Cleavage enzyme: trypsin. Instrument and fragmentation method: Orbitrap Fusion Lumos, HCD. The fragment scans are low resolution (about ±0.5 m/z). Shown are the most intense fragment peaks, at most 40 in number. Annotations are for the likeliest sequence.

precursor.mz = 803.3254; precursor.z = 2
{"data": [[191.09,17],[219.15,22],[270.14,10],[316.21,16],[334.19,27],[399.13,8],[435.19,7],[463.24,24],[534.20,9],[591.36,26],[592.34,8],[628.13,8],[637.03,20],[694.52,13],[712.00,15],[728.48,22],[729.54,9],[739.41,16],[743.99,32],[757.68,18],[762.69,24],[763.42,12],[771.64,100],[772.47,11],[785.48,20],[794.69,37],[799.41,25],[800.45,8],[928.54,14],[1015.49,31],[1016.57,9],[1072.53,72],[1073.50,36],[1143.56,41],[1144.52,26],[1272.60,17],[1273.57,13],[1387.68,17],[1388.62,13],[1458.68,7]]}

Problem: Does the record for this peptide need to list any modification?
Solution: Yes. To be listed: oxidation on M1.

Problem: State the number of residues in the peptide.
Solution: Residue count: 15.

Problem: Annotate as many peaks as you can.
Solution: 728.48: y6 | 799.41: y7 | 928.54: y8 | 1015.49: y9 | 1072.53: y10 | 1143.56: y11 | 1272.60: y12 | 637.03: y12 2+ | 1387.68: y13 | 694.52: y13 2+ | 219.15: b2 | 334.19: b3 | 463.24: b4 | 534.20: b5 | 743.99: b14 2+ | 628.13: y12-H2O 2+ | 316.21: b3-H2O | 191.09: a2 | 591.36: y5 or b6 | 794.69: p-H2O 2+ | 729.54: y6 M+1 | 800.45: y7 M+1 | 1016.57: y9 M+1 | 1073.50: y10 M+1 | 1144.52: y11 M+1 | 1273.57: y12 M+1 | 1388.62: y13 M+1

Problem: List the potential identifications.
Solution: M(+15.99)ADEAGSEAHREGET, 0.99

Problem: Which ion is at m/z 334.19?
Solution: The ion at m/z 334.19 is b3, corresponding to the first 3 residues (MAD), charge 1+.

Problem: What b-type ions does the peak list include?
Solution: b2, b3, b4, b5 and b14.